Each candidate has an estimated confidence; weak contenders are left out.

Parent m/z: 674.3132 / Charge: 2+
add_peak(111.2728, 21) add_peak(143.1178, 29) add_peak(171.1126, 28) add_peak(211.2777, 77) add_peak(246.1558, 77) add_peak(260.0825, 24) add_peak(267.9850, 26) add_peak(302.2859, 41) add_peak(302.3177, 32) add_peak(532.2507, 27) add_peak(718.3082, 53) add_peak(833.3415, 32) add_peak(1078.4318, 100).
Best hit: VGLGSTDADNGDAR
Estimated probability: 0.90
Modified residues: none
Precursor mass error: +4.2 ppm
Bonds covered: 5 of 13
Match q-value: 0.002
Neutral mass: 1346.612 Da
Peak labels: 1078.4318: y11, 246.1558: y2, 718.3082: y7, 833.3415: y8, 143.1178: int. GL-CO, 171.1126: int. GL, 532.2507: y5

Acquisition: Species in the dataset: Hordeum vulgare and Rhizopus arrhizus. Sample conditions: treatment: solid-state fermentation with Rhizopus oryzae; material: brewer's spent grain. Digestion protease: trypsin. Spectra from Q Exactive HF, fragmentation method HCD.